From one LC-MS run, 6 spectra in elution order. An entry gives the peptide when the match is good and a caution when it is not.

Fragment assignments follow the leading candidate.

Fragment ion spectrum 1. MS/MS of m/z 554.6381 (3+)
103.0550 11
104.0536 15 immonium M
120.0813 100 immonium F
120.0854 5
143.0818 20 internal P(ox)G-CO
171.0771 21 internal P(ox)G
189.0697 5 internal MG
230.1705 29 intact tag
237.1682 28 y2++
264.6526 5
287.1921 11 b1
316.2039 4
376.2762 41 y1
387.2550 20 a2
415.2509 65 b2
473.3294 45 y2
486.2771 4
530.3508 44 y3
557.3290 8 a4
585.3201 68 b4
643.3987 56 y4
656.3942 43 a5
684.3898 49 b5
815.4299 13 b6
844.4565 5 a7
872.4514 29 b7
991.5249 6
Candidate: (tmt)-GQP(ox)GVMGFP(ox)GPK(tmt), probability 0.75 / other, probability 0.25

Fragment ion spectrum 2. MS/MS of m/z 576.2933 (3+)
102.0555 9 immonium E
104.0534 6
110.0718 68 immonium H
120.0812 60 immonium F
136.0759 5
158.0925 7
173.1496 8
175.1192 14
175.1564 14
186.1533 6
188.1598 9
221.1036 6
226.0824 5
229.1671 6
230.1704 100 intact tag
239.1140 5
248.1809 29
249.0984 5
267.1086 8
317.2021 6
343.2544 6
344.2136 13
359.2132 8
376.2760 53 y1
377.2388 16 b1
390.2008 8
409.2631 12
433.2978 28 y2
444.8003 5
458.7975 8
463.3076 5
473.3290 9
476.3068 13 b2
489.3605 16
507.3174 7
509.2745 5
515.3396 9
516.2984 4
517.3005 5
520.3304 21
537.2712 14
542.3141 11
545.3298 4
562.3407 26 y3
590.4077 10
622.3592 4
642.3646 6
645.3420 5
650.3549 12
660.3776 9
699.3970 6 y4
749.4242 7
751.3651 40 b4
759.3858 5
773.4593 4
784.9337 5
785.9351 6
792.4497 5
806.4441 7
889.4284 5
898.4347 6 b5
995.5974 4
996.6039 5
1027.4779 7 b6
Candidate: (tmt)-FVC(cam)DFEHEGK(tmt) isolated at M+1, probability 0.99

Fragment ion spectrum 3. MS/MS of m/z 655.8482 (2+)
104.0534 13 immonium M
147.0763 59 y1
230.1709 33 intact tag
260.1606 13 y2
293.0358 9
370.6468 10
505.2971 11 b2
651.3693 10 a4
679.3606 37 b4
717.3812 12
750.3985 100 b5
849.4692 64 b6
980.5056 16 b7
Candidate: (tmt)-FQSSAVMALQ, probability 0.99

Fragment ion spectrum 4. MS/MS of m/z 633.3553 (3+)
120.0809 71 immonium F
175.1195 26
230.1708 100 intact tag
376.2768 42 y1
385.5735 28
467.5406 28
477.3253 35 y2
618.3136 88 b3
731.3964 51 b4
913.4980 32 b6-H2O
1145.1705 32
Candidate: (tmt)-MQELLSVQDFTK(tmt) isolated at M+1, probability 0.90

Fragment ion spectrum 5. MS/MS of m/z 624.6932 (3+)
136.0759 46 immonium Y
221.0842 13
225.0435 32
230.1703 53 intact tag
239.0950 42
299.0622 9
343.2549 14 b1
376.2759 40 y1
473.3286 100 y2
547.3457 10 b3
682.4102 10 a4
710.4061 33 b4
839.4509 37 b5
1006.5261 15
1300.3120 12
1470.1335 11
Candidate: (tmt)-LFGYEPSVLYPK(tmt) isolated at M+1, probability 0.99

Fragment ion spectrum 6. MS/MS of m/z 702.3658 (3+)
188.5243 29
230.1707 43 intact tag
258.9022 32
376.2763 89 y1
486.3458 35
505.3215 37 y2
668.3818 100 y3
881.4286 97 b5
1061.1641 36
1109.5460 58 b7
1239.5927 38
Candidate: (tmt)-LMEYDIDEVVYEK(tmt) isolated at M+1, probability 0.90

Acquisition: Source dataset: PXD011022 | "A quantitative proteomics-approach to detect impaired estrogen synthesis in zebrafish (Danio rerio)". Taxon: Danio rerio. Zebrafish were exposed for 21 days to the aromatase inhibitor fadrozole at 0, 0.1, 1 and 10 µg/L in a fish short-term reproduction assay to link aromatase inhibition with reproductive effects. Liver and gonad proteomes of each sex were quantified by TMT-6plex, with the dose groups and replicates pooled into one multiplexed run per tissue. Enzyme: trypsin. Instrument = Q Exactive.